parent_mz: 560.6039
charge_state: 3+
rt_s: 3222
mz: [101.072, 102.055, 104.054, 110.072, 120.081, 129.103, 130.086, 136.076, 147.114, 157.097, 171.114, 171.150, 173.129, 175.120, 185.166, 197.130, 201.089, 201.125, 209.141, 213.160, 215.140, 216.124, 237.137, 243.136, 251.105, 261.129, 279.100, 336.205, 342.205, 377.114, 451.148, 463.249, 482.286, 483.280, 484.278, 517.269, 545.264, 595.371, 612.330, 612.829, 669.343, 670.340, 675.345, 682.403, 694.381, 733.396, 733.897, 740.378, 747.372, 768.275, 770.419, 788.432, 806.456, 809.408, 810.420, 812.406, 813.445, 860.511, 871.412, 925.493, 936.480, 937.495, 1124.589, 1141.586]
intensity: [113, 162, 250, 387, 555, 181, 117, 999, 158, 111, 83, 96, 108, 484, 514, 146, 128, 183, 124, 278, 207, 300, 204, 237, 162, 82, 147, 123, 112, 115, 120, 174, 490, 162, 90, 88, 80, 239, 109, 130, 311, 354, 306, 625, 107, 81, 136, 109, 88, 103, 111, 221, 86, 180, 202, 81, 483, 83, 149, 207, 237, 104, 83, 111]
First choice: YDLM[+15.9949]NDVMSLGIHR
P(correct): 99%
Mods: oxidation on M4
Chemical formula: C71H114N20O23S2
Monoisotopic mass: 1678.7807 Da
Matched intensity: 34%
From protein: 2-methoxy-6-polyprenyl-1,4-benzoquinol methylase, mitochondrial (COQ5, P49017)
Protein positions: 78-91
Order taken from the database: Y1-D2, L3-M4, N5-V7, G11-H13
Peak annotations:
- 136.076: imm(Y)
- 682.403: y6
- 482.286: y4
- 175.120: y1
- 813.445: y7
- 110.072: imm(H)
- 104.054: imm(M)
- 595.371: y5
- 251.105: a2
- 279.100: b2
- 377.114: int. M[+15.9949]ND
- 1141.586: y10

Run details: The sample material stems from Saccharomyces cerevisiae. Sample details: material: mitochondria; genotype: wild type; method: Orbitrap Exploris 480, DDA positive mode. The digest was prepared with trypsin. Frag. method: HCD.